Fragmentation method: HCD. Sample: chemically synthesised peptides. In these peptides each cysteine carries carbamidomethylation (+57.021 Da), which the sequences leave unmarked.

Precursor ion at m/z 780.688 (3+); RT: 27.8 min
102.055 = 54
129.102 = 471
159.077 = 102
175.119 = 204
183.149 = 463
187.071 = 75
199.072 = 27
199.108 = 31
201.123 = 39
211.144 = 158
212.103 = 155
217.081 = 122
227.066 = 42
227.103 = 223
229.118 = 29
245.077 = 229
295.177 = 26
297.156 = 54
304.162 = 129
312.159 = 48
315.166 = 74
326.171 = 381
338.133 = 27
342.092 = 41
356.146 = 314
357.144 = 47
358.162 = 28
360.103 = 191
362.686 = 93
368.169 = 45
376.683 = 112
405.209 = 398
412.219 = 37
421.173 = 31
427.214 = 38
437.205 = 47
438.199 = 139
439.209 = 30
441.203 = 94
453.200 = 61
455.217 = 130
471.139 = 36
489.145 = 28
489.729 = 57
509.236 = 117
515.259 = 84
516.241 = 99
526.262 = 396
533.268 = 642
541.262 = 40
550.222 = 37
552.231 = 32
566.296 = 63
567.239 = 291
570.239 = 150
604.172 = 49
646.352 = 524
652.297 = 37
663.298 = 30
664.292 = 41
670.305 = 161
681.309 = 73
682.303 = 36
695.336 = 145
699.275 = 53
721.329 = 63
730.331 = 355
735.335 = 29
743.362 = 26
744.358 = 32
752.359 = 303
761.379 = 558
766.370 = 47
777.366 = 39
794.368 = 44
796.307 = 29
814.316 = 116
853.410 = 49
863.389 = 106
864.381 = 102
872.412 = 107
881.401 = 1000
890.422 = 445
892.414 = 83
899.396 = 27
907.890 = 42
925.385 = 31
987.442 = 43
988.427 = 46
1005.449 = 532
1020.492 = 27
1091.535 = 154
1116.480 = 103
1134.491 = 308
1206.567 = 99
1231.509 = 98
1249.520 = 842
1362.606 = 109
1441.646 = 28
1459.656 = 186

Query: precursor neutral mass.
It comes to 2339.042 Da, via (m/z − 1.00728) × 3.

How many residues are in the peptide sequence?
Length: 20 residues.

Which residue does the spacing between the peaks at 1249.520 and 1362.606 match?
The spacing of 113.086 matches leucine or isoleucine (L/I), whose residue mass is 113.084.

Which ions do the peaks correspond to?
{"175.119": "y1", "304.162": "y2", "405.209": "y3", "533.268": "y4", "646.352": "y5", "761.379": "y6", "890.422": "y7", "1005.449": "y8", "1134.491": "y9", "1249.520": "y10", "1362.606": "y11", "1459.656": "y12", "730.331": "y12++", "187.071": "b2", "315.166": "b3", "412.219": "b4", "526.262": "b5", "312.159": "b6++", "752.359": "b7", "376.683": "b7++", "881.401": "b8", "441.203": "b8++", "489.729": "b9++", "1091.535": "b10", "1206.567": "b11", "515.259": "y4-H2O", "516.241": "y4-NH3", "743.362": "y6-H2O", "744.358": "y6-NH3", "872.412": "y7-H2O", "437.205": "y7-NH3++", "987.442": "y8-H2O", "988.427": "y8-NH3", "1116.480": "y9-H2O", "1231.509": "y10-H2O", "1441.646": "y12-H2O", "721.329": "y12-H2O++", "899.396": "y15-NH3++", "297.156": "b3-H2O", "509.236": "b5-NH3", "735.335": "b7-NH3", "368.169": "b7-NH3++", "863.389": "b8-H2O", "864.381": "b8-NH3", "159.077": "a2", "853.410": "a8", "183.149": "int PI-CO", "199.108": "int PE-CO", "201.123": "int ID-CO", "211.144": "int PI", "212.103": "int PN", "217.081": "int DE-CO", "227.066": "int DE-H2O", "227.103": "int PE", "229.118": "int ID", "245.077": "int DE", "326.171": "int PID", "338.133": "int PEE-H2O", "342.092": "int DED-H2O", "356.146": "int PEE", "358.162": "int IDE", "360.103": "int DED", "438.199": "int PNPE", "453.200": "int PEEP", "455.217": "int EPID", "489.145": "int DEDE", "567.239": "int PNPEE", "570.239": "int PIDED", "664.292": "int PNPEEP", "681.309": "int PEEPID", "102.055": "imm. E"}

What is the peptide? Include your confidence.
DAKPNPEEPIDEDEDIQTER
Match probability: 99%

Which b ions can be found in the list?
b2, b3, b4, b5, b6, b7, b8, b9, b10 and b11.

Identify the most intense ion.
m/z 881.401 is labelled b8, which refers to the first 8 residues (DAKPNPEE), charge 1+.

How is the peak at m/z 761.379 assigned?
The annotation at m/z 761.379 is y6, which stands for the last 6 residues (DIQTER), charge 1+.

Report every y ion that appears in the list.
y1, y2, y3, y4, y5, y6, y7, y8, y9, y10, y11 and y12.